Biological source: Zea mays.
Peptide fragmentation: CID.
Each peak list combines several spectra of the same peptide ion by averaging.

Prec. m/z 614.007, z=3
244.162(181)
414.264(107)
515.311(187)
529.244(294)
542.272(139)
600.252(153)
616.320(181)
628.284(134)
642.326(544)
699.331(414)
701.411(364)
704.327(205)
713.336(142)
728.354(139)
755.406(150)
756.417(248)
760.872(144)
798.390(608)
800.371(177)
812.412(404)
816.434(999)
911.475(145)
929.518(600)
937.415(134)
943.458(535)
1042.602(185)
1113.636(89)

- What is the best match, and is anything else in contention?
  VVVDEGQALIDSVTGLPK
Posterior probability: 0.99

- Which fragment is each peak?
  - y2, 244.162
- y4, 414.264
- y5, 515.311
- y7, 701.411
- y8, 816.434
- y9, 929.518
- y10, 1042.602
- y11, 1113.636
- b5, 542.272
- b8, 798.390
- b9, 911.475

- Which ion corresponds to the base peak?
  m/z 816.434 = y8; the last 8 residues (DSVTGLPK), charge 1+.

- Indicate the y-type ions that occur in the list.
  y2, y4, y5, y7, y8, y9, y10 and y11.